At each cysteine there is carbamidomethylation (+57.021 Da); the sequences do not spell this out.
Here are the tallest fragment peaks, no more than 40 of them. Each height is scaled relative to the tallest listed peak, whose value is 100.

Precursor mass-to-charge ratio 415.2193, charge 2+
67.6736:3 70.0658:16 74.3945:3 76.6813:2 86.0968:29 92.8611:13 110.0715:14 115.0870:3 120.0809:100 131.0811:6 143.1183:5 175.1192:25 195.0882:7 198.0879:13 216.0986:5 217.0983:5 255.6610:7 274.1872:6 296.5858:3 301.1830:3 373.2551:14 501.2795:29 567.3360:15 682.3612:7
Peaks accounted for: y1 = 175.1192, y2 = 274.1872, y3 = 373.2551, y4++ = 255.6610, y5 = 567.3360, y6 = 682.3612, internal GH = 195.0882, immonium H = 110.0715, immonium F = 120.0809
Shortlist:
1) FDGHVVR, probability 99%
Modified residues: none; Theoretical neutral mass: 828.4242 Da; Precursor mass error: -0.2 ppm; Share of listed intensity explained: 58%; Observed mass: 828.424 Da; Stretches of unproven order: none

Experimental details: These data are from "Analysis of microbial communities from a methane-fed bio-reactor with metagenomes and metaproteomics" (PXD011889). Recorded for this sample: organism: bioreactor microbial community (Methylocystis, Pseudoxanthomonas, Meiothermus); treatment: methane with selenate as electron acceptor. enzyme=trypsin. Mass spectrometer: Q Exactive Plus. Fragmentation method: HCD.